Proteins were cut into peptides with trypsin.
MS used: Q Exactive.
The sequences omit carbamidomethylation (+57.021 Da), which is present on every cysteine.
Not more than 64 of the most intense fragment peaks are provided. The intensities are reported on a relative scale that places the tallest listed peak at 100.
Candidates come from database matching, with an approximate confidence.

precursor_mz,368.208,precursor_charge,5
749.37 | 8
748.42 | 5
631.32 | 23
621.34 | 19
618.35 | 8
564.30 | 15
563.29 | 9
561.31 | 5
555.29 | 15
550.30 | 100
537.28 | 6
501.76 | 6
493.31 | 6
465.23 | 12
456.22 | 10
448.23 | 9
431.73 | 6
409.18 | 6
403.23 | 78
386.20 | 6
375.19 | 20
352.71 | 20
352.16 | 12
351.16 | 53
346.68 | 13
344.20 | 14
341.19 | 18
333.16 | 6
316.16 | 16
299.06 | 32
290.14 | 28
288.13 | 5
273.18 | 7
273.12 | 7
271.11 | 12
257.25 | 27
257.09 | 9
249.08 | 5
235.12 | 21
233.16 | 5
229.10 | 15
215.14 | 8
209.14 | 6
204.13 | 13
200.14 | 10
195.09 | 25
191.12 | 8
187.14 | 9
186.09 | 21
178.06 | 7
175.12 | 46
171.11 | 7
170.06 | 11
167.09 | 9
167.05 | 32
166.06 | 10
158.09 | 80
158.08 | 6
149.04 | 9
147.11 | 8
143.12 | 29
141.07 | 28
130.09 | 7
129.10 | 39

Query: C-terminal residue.
Lysine, written K.

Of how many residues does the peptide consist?
It contains 17 residues.

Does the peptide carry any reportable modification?
No modifications to list.

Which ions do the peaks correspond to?
| m/z | ion |
|---|---|
| 147.11 | y1+ |
| 204.13 | y2+ |
| 341.19 | y3+ |
| 456.22 | y4+ |
| 555.29 | y5+ |
| 346.68 | y6++ |
| 749.37 | y7+ |
| 375.19 | y7++ |
| 431.73 | y8++ |
| 129.10 | b2++ |
| 352.71 | b6++ |
| 564.30 | b16+++ |
| 130.09 | y1-NH3+ |
| 537.28 | y5-H2O+ |
| 501.76 | y10-H2O++ |
| 344.20 | b6-NH3++ |

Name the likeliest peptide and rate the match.
KKPHVNIGTIGHVDHGK, very strong